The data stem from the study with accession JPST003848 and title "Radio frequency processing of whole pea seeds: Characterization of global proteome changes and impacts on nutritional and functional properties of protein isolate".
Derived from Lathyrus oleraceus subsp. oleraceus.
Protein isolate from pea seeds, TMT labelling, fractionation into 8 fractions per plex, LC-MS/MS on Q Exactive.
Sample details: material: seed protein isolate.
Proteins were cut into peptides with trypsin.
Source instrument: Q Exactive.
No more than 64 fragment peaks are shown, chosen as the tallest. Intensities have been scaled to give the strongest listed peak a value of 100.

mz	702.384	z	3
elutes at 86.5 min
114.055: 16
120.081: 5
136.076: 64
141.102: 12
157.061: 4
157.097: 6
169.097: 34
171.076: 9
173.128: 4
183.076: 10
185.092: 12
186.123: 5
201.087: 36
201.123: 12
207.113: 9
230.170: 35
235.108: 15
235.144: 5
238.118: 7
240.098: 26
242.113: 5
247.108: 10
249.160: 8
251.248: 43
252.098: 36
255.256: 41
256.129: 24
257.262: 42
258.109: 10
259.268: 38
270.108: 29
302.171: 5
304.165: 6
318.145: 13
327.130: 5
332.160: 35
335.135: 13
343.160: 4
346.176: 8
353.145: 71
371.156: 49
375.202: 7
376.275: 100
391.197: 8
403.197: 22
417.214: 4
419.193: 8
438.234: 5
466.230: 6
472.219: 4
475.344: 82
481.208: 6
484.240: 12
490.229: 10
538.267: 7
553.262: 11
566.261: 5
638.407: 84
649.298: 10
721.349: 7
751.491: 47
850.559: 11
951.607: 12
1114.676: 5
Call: [+42.0106]-ASSTISPAYAYTVLYVK[+229.1629]
P(correct): 99%
Formula: C96[13C]4H154N19[15N]O29
Calculated mass: 2104.1295 Da
From protein: VOC domain-containing protein (KIW84_075951, A0A9D4VV01)
Protein positions: 2-18
Residues whose order the peaks leave open: S3-A10
Assigned peaks:
114.055: b_1
136.076: Y immonium
141.102: internal PA-CO
157.097: internal SP-CO
169.097: internal PA
173.128: internal IS-CO
183.076: b_2-H2O
185.092: internal SP
201.087: b_2
201.123: internal IS
207.113: internal AY-CO
230.170: whole tag
235.108: internal AY
238.118: internal SPA-H2O
256.129: internal SPA
270.108: b_3-H2O
302.171: internal STI
332.160: internal PAY
371.156: b_4-H2O
376.275: y_1
403.197: internal PAYA
419.193: internal SPAY
475.344: y_2
484.240: b_5-H2O
566.261: internal PAYAY
638.407: y_3
751.491: y_4
850.559: y_5
951.607: y_6
1114.676: y_7